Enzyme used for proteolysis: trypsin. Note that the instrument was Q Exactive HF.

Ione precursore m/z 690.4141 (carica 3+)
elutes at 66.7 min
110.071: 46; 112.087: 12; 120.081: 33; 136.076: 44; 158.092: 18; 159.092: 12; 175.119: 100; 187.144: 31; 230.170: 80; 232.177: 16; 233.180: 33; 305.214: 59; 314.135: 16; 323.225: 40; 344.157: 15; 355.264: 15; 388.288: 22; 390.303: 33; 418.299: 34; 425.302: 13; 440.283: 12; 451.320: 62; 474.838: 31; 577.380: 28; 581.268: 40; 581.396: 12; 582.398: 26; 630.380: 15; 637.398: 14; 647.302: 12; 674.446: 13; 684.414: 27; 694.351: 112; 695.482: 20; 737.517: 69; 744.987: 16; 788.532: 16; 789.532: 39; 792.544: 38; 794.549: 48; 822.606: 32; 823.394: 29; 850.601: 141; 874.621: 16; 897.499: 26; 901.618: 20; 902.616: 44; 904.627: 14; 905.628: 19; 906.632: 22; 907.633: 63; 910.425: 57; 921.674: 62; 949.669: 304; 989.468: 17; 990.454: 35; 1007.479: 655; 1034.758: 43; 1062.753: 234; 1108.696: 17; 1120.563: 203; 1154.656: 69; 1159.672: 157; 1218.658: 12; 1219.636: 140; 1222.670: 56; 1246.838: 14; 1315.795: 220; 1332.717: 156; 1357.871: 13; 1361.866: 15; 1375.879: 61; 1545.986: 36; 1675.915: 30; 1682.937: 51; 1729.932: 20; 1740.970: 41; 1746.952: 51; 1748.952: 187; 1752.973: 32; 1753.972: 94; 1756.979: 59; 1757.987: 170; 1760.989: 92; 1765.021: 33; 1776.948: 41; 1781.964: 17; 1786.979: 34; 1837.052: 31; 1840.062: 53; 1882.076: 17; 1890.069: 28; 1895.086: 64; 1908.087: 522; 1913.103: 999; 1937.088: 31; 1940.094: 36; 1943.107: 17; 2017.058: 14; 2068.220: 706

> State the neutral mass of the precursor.
By the relation M = (m/z − 1.00728) × 3, M is 2068.220 Da.

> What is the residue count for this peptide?
Number of residues: 13.

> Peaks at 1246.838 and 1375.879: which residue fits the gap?
They sit 129.041 apart, and that matches glutamate (E) (residue mass 129.043).

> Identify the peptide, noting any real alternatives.
[TMTpro]-K[TMTpro]LVIPSELGYGER 0.99

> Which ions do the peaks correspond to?
y1 (175.12); y5 (581.27); y6 (694.35); y7 (823.39); y8 (910.43); y9 (1007.48); y10 (1120.56); y11 (1219.64); y12 (1332.72); b1 (737.52); b2 (850.60); b3 (949.67); b4 (1062.75); b6 (1246.84); b7 (1375.88); b8++ (744.99); b9 (1545.99); y1-NH3 (158.09); y3-NH3 (344.16); y9-H2O (989.47); y9-NH3 (990.45); b7-H2O (1357.87); a2 (822.61); a3 (921.67); a4 (1034.76); prec-H2O+++ (684.41); internal PSE (314.14); internal PSELGY (647.30); R-NH3 immonium (112.09); Y immonium (136.08); intact tag (305.21)

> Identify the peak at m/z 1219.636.
mz=1219.636; ion=y11; description=the last 11 residues (VIPSELGYGER), charge 1+

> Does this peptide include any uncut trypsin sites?
1 missed: after K1.